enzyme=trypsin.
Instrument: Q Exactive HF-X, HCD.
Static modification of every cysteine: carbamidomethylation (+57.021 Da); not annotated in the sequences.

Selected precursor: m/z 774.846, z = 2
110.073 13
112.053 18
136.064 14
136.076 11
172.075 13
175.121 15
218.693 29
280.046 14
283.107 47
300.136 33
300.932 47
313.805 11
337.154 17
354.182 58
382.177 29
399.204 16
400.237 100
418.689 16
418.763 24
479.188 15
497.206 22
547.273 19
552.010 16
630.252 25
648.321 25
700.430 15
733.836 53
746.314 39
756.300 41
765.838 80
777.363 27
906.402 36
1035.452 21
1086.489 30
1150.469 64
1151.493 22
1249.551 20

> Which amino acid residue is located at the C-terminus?
Residue: arginine (R).

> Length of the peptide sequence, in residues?
It has 14 residues.

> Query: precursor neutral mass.
Using (m/z − 1.00728) × 2, the mass is 1547.677 Da.

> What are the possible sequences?
QGNVDEEETM(+15.99)PGAR
Estimated confidence: 99%

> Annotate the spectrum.
400.24 = y4, 765.84 = prec-H2O++, 1150.47 = y10, 283.11 = b3-NH3, 906.40 = y8, 300.14 = b3, 1086.49 = y10-CH4SO, 382.18 = b4-NH3, 777.36 = y7, 648.32 = y6, 497.21 = b5-NH3, 1035.45 = y9, 1249.55 = y11, 547.27 = y5, 399.20 = b4, 175.12 = y1, 172.08 = internal GN